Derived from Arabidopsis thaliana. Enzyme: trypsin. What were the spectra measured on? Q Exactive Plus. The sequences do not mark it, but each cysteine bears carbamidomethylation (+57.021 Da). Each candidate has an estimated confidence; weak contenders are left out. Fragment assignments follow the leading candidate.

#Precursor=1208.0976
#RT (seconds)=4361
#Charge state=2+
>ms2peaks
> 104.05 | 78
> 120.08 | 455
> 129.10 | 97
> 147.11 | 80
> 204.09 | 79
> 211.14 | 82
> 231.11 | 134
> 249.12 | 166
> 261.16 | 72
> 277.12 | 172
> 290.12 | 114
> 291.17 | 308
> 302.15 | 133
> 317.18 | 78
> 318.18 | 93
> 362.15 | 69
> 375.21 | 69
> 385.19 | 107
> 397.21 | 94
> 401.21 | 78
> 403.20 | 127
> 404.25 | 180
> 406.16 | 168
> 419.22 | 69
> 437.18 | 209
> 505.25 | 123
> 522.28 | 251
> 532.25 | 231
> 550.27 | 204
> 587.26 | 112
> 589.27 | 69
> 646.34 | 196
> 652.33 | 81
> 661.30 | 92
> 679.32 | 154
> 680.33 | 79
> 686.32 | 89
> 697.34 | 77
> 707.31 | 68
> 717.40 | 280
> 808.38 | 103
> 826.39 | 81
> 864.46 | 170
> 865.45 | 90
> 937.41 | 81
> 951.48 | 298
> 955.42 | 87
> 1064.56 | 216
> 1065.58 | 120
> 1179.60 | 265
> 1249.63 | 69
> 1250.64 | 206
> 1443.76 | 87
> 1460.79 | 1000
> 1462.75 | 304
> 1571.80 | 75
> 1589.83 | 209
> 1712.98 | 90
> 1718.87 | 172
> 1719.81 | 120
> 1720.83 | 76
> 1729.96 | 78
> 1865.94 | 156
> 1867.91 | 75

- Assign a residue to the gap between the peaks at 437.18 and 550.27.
  The difference is 113.09, which corresponds to leucine or isoleucine (L/I), residue mass 113.08.

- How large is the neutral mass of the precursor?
  2414.181 Da, where the mass equals 2 times (m/z − 1.00728).

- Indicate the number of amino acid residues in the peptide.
  Number of residues: 22.

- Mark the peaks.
  y1 +K at 147.11 | y3 +GS at 291.17 | y4 +L at 404.25 | y6 +NQ at 646.34 | y7 +A at 717.40 | y8 +F at 864.46 | y9 +S at 951.48 | y10 +L at 1064.56 | y11 +D at 1179.60 | y12 +A at 1250.64 | y14 +PL at 1460.79 | y15 +E at 1589.83 | y16 +E at 1718.87 | y17 +F at 1865.94 | b2 +FT at 249.12 | b4 +MG at 437.18 | b5 +L at 550.27 | b6 +F at 697.34 | b7 +E at 826.39 | b8 +E at 955.42 | y1-18 at 129.10 | y14-17 at 1443.76 | y15-18 at 1571.80 | b2-18 at 231.11 | b3-18 at 362.15 | b5-18 at 532.25 | b6-18 at 679.32 | b7-18 at 808.38 | b8-18 at 937.41 | a5 at 522.28 | internal-PL at 211.14 | internal-LF at 261.16 | internal-TMG at 290.12 | internal-MGL at 302.15 | internal-GLF at 318.18 | internal-TMGL at 403.20 | internal-FEE at 406.16 | M immonium at 104.05 | F immonium at 120.08

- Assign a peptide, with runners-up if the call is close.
  1. FTMGLFEEPLADLSFANQLGSK [99%]

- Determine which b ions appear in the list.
  b2, b4, b5, b6, b7 and b8.

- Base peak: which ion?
  The peak at m/z 1460.79 is assigned to y14, which represents the last 14 residues (PLADLSFANQLGSK), charge 1+.

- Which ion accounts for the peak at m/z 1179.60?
  m/z 1179.60 is y11: the last 11 residues (DLSFANQLGSK), charge 1+.

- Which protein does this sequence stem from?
  Glycosyl hydrolase family protein (BGLC1, A0A1P8BG25), residues 452 to 473; the same sequence is also encoded elsewhere (other genes: 1).